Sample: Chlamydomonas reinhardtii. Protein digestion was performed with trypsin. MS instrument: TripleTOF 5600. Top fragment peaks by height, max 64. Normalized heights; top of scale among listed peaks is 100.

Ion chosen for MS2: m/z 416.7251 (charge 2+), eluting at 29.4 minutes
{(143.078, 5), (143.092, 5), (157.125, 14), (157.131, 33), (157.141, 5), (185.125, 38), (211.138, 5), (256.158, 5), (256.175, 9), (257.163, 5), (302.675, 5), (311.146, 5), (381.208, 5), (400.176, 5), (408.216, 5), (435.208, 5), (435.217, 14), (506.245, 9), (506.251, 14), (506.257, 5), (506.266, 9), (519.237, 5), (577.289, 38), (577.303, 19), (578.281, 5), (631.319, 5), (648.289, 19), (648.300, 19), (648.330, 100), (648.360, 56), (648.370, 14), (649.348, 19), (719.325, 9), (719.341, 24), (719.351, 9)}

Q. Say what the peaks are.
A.
a2	157.131
b2	185.125
y8^2	381.208
precursor-NH3^2	408.216
y4	435.217
y5	506.257
y6	577.289
y7	648.330

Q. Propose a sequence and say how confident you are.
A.
#1 ALAAANSSK (prob. 90%)

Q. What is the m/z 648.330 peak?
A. For m/z 648.330, the assignment is y7: the last 7 residues (AAANSSK), charge 1+.